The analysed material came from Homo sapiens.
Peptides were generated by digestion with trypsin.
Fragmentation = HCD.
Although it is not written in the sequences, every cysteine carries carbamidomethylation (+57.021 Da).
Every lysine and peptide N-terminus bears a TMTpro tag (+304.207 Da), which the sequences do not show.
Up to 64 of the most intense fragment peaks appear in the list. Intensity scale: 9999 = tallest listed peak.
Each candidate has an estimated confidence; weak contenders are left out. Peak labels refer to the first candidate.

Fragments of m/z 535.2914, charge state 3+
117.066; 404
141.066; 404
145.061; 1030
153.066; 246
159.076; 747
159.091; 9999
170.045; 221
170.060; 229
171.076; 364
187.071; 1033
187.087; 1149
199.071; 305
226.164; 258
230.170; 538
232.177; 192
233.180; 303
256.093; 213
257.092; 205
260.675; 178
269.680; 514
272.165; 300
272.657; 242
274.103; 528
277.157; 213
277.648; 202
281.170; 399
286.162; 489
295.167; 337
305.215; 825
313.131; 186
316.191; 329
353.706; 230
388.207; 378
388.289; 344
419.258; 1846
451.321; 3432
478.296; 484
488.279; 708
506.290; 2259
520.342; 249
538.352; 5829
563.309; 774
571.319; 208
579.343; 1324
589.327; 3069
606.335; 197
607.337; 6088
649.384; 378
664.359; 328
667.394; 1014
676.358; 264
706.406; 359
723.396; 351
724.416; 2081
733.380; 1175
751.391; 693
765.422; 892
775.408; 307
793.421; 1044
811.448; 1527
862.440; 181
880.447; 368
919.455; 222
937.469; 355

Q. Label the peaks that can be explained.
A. y1 +K (451.321), y1^2 (226.164), y2 +S (538.352), y2^2 (269.680), y3 +E (667.394), y4 +G (724.416), y5 +S (811.448), b1 +N (419.258), b2 +S (506.290), b3 +T (607.337), b4 +W (793.421), b5 +S (880.447), b6 +G (937.469), y2-H2O (520.342), y2-H2O^2 (260.675), y3-H2O (649.384), y4-H2O (706.406), y4-H2O^2 (353.706), b2-H2O (488.279), b3-H2O (589.327), b4-H2O (775.408), b5-H2O (862.440), b6-H2O (919.455), a2 (478.296), a3 (579.343), a4 (765.422), int SG-CO (117.066), int SG (145.061), int GE-CO (159.076), int GE (187.071), int SGE-H2O (256.093), int SGE (274.103), immonium W (159.091), whole tag (305.215)

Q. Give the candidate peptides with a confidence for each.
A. {"NSTWSGESK": "99%"}

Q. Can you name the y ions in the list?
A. y1, y2, y3, y4 and y5.

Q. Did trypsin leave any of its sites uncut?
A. The peptide contains none.

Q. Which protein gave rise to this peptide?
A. Nucleolin (NCL, P19338), residues 478 to 486.